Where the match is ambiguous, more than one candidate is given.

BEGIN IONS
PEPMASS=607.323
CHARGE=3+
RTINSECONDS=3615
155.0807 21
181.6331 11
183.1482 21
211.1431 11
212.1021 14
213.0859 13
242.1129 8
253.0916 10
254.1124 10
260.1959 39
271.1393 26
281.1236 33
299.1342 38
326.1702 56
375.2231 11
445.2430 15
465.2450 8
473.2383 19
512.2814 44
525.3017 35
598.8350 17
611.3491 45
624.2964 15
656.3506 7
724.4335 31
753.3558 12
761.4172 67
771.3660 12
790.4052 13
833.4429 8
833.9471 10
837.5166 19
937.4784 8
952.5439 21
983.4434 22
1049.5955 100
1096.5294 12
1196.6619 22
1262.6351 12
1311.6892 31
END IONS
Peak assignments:
260.1959: y2 +LK
375.2231: y3 +D
512.2814: y4 +H
611.3491: y5 +V
724.4335: y6 +L
837.5166: y7 +L
952.5439: y8 +D
1049.5955: y9 +P
525.3017: y9++
1196.6619: y10 +F
598.8350: y10++
1311.6892: y11 +D
656.3506: y11++
761.4172: y13++ +PL
833.4429: y15++ +GS
155.0807: b2 +GP
212.1021: b3 +G
299.1342: b4 +S
624.2964: b7 +PLD
771.3660: b8 +F
983.4434: b10 +PD
1096.5294: b11 +L
281.1236: b4-H2O
753.3558: b8-H2O
271.1393: a4
183.1482: internal PL-CO
211.1431: internal PL
213.0859: internal PD
242.1129: internal PGS
253.0916: internal HD
326.1702: internal PLD
465.2450: internal LVHD
473.2383: internal PLDF
833.9471: y15++ M+1
Peptide: GPGSPLDFPDLLVHDLK
Certainty: good
Chemical formula: C84H130N20O25 | Share of listed intensity explained: 93% | Bond coverage: 13 of 16 | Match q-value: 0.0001 | Source protein: Palmitoyltransferase PFA3 (PFA3, P42836) | Position in protein: 61-77 | Observed mass: 1818.947 Da | Order not shown by the fragments: G1-P2, P5-L6, L16-K17

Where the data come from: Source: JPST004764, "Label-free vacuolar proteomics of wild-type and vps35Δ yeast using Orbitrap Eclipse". The biological source of the sample is Saccharomyces cerevisiae. The sample: strain: BY4741; material: isolated vacuoles; genotype: vps35 deletion; time: stationary phase. Protein digestion was performed with trypsin. The instrument was Orbitrap Eclipse, and the fragmentation method was HCD.